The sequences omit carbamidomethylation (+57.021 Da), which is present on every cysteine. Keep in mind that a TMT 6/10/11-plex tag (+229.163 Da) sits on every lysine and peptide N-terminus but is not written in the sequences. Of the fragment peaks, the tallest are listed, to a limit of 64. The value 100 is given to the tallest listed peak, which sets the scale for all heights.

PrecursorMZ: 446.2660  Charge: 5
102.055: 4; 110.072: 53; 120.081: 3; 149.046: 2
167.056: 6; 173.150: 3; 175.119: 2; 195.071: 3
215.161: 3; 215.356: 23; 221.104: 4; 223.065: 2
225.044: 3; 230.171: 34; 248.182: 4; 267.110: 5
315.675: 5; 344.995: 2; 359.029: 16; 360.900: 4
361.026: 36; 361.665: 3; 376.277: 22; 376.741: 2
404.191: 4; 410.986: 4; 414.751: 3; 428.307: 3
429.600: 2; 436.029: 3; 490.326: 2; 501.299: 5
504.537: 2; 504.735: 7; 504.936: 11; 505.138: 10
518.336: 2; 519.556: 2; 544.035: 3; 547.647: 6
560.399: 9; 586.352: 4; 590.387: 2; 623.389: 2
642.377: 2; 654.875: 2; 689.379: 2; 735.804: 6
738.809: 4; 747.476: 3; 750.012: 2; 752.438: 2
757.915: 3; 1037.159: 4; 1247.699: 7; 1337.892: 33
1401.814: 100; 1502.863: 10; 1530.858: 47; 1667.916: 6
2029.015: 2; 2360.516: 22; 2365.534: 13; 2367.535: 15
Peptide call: RDESLKVDEHLAK
Chance of being right: 99%
Modifications: only the fixed ones | Elemental formula: C89[13C]12H170N23[15N]3O29 | Calculated monoisotopic mass: 2226.2941 Da | Mass error: -0.2 ppm | Bond coverage: 7 of 12 | Protein match: Annexin A3 (ANXA3, P12429) | Organism: Homo sapiens | Precursor neutral mass: 2226.294 Da | Stretches of unproven order: R1-D2, S4-V7, L11-A12
Identified fragments:
- imm E, 102.055
- imm H, 110.072
- intact tag, 230.171
- internal-EH, 267.110
- b3++, 315.675
- y1, 376.277
- b7+++, 429.600
- b2, 501.299
- y3, 560.399
- b8, 1401.814
- a9, 1502.863
- b9, 1530.858
- b10, 1667.916

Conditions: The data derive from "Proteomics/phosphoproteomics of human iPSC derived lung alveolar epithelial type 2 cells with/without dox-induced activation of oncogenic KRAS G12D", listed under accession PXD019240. Species: Homo sapiens. Sample conditions: strain: iPSC line with NKX2-1 GFP and SFTPC tdTomato reporters; material: iPSC-derived alveolar epithelial type 2 cells; genotype: doxycycline-inducible KRAS G12D in AAVS1; extract: whole proteome; tmt mix: doxycycline vs vehicle. Enzyme: trypsin. The mass spectrometer used for acquisition was Q Exactive HF-X. Fragment peaks have been charge-reduced to 1+ wherever their charge could be determined.